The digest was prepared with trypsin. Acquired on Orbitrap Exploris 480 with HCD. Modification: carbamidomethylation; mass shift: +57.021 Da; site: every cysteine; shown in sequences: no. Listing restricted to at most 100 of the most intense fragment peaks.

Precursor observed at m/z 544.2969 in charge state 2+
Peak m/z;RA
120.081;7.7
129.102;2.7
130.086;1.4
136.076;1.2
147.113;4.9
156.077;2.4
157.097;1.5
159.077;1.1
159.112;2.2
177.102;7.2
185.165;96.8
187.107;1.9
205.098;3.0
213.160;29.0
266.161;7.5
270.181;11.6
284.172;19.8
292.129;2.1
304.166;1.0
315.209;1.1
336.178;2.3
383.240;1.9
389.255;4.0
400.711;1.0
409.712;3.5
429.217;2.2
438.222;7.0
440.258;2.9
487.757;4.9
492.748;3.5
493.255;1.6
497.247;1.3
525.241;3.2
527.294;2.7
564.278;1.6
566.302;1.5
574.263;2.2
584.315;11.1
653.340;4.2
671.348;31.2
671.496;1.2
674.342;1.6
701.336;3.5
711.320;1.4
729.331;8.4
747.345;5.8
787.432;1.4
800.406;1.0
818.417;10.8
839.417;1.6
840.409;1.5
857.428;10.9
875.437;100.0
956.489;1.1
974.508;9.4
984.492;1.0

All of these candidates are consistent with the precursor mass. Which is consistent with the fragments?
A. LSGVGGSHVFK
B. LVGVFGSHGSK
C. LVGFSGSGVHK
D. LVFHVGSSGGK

LVGFSGSGVHK, labeled C.

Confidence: 99%
Fragment assignments: 875.437: y9, 185.165: a2, 671.348: y7, 213.160: b2, 284.172: y2, 270.181: b3, 584.315: y6, 857.428: y9-H2O, 818.417: y8, 974.508: y10, 120.081: F immonium, 266.161: y2-H2O, 177.102: int GF-CO, 438.222: y9++, 147.113: y1, 487.757: y10++, 653.340: y7-H2O, 409.712: y8++, 205.098: int GF, 440.258: y4, 527.294: y5, 129.102: y1-H2O, 336.178: y7++, 429.217: y9-H2O++, 292.129: int GFS, 383.240: y3, 157.097: int VG, 566.302: y6-H2O, 130.086: y1-NH3, 956.489: y10-H2O, 304.166: int VGF, 800.406: y8-H2O, 400.711: y8-H2O++